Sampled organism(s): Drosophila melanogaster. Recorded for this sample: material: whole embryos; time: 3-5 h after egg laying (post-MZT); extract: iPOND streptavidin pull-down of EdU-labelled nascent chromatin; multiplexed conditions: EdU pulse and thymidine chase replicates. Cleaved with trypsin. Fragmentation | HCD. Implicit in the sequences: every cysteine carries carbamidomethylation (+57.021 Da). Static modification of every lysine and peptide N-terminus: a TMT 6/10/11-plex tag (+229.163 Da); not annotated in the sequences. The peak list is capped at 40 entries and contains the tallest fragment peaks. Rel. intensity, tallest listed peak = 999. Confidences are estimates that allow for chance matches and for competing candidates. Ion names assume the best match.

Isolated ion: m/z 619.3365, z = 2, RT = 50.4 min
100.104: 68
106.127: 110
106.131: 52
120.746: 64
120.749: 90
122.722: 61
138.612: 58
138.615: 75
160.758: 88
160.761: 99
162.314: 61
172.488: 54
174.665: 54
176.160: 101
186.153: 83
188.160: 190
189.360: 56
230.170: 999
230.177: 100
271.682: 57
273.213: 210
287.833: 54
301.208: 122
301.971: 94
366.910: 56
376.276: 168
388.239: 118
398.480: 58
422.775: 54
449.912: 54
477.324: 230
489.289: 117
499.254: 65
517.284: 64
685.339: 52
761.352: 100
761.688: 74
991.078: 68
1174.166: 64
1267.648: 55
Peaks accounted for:
y1 +K	376.276
y2 +T	477.324
b1 +A	301.208
b2 +S	388.239
b3 +E	517.284
b5 +ED	761.352
a1	273.213
a3	489.289
tag ion	230.170
ID: ASEEDTK (almost certain, 98%)
PTMs: only the fixed ones
Molecular formula: C46[13C]8H90N10[15N]2O20
Calculated mass: 1236.6603 Da
Precursor mass error: -1.5 ppm
Bond coverage: 5 of 6
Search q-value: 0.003